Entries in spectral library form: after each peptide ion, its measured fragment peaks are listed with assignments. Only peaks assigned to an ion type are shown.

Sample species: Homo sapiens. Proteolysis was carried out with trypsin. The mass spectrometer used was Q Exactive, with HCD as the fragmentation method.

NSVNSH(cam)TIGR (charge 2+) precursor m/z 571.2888
[110.071, 14%] = immonium H
[174.087, 45%] = a(2)
[175.120, 30%] = y(1)
[184.071, 26%] = b(2)-H2O
[202.083, 87%] = b(2)
[283.140, 31%] = b(3)-H2O
[301.150, 35%] = b(3)
[345.226, 28%] = y(3)
[421.217, 14%] = y(7)^2+
[446.273, 49%] = y(4)
[462.236, 13%] = y(8)-NH3^2+
[470.754, 14%] = y(8)^2+
[514.268, 18%] = y(9)^2+
[562.284, 21%] = precursor-H2O^2+
[562.779, 25%] = precursor-NH3^2+
[640.354, 30%] = y(5)
[727.386, 39%] = y(6)
[824.407, 12%] = y(7)-NH3
[841.428, 100%] = y(7)
[940.495, 26%] = y(8)
Match probability: 0.90

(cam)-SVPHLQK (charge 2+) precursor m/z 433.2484
[110.071, 5%] = immonium H
[117.066, 33%] = a(1)
[129.102, 7%] = y(1)-H2O
[130.086, 4%] = y(1)-NH3
[145.060, 2%] = b(1)
[147.113, 7%] = y(1)
[207.124, 4%] = internal PH-CO
[216.134, 100%] = a(2)
[223.156, 2%] = internal HL-CO
[226.119, 4%] = b(2)-H2O
[235.119, 48%] = internal PH
[242.151, 4%] = internal LQ
[244.129, 9%] = b(2)
[251.150, 4%] = internal HL
[257.161, 3%] = y(2)-H2O
[258.144, 4%] = y(2)-NH3
[263.161, 1%] = y(4)^2+
[275.171, 4%] = y(2)
[311.687, 8%] = y(5)^2+
[348.203, 11%] = internal PHL
[379.210, 2%] = internal HLQ
[388.256, 15%] = y(3)
[476.262, 7%] = internal PHLQ
[525.315, 8%] = y(4)
[622.368, 56%] = y(5)
Match probability: 0.85